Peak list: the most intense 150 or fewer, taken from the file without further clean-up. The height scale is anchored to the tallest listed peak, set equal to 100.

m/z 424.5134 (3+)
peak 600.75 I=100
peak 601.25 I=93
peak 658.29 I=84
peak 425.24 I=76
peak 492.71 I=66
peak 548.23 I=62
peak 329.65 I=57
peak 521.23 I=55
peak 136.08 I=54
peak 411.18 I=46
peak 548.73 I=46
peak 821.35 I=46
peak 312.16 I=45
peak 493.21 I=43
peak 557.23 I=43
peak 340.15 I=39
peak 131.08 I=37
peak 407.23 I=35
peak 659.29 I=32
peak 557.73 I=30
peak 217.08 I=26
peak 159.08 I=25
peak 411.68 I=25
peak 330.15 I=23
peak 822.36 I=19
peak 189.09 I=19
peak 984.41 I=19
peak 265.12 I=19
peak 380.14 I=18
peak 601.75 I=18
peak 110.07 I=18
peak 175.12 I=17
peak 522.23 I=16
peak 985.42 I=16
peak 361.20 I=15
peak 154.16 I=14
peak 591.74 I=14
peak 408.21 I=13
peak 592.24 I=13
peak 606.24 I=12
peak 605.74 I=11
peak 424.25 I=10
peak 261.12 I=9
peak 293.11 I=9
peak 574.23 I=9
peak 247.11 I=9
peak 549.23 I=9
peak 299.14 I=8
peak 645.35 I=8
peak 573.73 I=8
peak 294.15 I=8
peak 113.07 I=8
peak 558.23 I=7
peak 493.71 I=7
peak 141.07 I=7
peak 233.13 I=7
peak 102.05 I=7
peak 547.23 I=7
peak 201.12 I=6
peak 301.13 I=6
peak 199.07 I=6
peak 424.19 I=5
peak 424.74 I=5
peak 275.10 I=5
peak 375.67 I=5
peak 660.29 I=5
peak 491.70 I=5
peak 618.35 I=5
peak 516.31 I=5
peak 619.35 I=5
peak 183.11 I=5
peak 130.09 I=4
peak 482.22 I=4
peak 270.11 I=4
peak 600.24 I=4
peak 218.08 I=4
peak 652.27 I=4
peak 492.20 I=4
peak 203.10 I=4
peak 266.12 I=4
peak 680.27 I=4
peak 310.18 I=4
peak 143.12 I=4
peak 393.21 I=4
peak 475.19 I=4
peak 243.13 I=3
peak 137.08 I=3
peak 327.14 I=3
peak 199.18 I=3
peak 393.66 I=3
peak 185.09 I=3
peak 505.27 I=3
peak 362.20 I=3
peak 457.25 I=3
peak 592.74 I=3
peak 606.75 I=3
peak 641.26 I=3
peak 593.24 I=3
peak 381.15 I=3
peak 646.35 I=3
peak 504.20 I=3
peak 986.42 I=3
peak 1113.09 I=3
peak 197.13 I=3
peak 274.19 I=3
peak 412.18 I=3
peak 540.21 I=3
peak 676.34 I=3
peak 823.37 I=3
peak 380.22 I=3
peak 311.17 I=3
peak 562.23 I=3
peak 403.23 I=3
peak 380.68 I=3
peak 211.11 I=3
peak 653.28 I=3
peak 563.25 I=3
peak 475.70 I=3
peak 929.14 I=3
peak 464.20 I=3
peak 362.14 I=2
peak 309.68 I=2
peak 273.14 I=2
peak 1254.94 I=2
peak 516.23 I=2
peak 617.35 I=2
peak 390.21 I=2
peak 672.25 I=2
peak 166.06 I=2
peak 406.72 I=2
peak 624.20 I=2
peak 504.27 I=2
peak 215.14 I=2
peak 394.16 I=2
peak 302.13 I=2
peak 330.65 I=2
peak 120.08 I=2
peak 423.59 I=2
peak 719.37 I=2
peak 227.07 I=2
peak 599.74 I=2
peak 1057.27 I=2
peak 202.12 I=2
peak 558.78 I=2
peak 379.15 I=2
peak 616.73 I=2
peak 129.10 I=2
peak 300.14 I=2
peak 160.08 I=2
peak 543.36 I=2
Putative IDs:
1. ASEYYHC[Carbamidomethyl]WR - secure, 99%
Calculated mass: 1270.5189 Da; Mass error: -0.4 ppm; Share of listed intensity explained: 71%; Residues the ladder does not order: none
Matched peaks: 600.75 is y8²⁺ | 601.25 is y8²⁺ iso1 | 658.29 is y4 | 492.71 is y6²⁺ | 548.23 is y7-H2O²⁺ | 329.65 is y4²⁺ | 521.23 is y3 | 136.08 is immonium Y | 411.18 is y5²⁺ | 548.73 is y7-H2O²⁺ iso1 | 821.35 is y5 | 493.21 is y6²⁺ iso1 | 557.23 is y7²⁺ | 131.08 is a2 | 659.29 is y4 iso1 | 557.73 is y7²⁺ iso1 | 217.08 is int(SE) | 159.08 is b2 | 411.68 is y5²⁺ iso1 | 330.15 is y4²⁺ iso1 | 822.36 is y5 iso1 | 189.09 is int(SE-CO) | 984.41 is y6 | 265.12 is int(EY-CO) | 380.14 is int(SEY) | 601.75 is y8²⁺ iso2 | 110.07 is immonium H | 175.12 is y1 | 522.23 is y3 iso1 | 985.42 is y6 iso1 | 361.20 is y2 | 591.74 is y8-H2O²⁺ | 592.24 is y8-H2O²⁺ iso1 | 293.11 is int(EY) | 549.23 is y7-H2O²⁺ iso2 | 299.14 is int(YY-CO) | 558.23 is y7²⁺ iso2 | 493.71 is y6²⁺ iso2 | 141.07 is b2-H2O | 102.05 is immonium E | 301.13 is int(YH) | 199.07 is int(SE-H2O) | 275.10 is int(EY-H2O) | 660.29 is y4 iso2 | 270.11 is b3-H2O | 218.08 is int(SE) iso1 | 266.12 is int(EY-CO) iso1 | 137.08 is immonium Y iso1 | 327.14 is int(YY) | 362.20 is y2 iso1 | 592.74 is y8-H2O²⁺ iso2 | 641.26 is y4-NH3 | 593.24 is int(EYYH) | 381.15 is int(SEY) iso1 | 504.20 is y3-NH3 | 986.42 is y6 iso2 | 540.21 is b8-H2O²⁺ | 362.14 is int(SEY-H2O) | 273.14 is int(YH-CO) | 302.13 is int(YH) iso1 | 300.14 is int(YY-CO) iso1 | 160.08 is b2 iso1

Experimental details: The sample: run type: standard. The fragments were produced by HCD. These are synthetic peptides, not a digest.